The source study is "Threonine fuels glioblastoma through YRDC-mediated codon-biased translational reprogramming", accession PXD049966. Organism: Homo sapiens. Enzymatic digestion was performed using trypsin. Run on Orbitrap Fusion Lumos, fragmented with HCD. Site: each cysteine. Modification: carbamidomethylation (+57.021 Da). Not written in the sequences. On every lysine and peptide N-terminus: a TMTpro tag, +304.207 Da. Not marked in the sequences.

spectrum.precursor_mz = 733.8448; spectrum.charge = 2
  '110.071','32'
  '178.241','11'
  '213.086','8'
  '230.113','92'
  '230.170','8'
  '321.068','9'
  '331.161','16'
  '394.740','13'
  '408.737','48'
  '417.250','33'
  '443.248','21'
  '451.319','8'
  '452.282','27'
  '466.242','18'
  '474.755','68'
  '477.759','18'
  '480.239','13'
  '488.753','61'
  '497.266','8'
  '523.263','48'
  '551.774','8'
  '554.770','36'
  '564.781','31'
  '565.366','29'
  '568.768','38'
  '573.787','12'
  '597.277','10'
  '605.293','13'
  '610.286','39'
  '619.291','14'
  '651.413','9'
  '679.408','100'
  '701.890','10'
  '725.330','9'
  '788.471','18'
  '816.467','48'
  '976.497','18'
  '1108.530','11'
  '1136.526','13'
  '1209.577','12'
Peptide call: FINHCCTPN (99%)
Modified residues: only the fixed ones; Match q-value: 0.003; Organism: Homo sapiens; Specificity: one end was not made by the enzyme; Residues the ladder does not order: P8-N9
Fragment annotation:
  110.071 imm. H
  213.086 y2-NH3
  230.113 y2
  321.068 int(CC)
  331.161 y3
  408.737 b4²⁺
  452.282 b1
  480.239 b5-NH3²⁺
  488.753 b5²⁺
  565.366 b2
  568.768 b6²⁺
  610.286 b7-H2O²⁺
  619.291 b7²⁺
  651.413 a3
  679.408 b3
  725.330 parent-NH3²⁺
  788.471 a4
  816.467 b4
  976.497 b5
  1108.530 a6
  1136.526 b6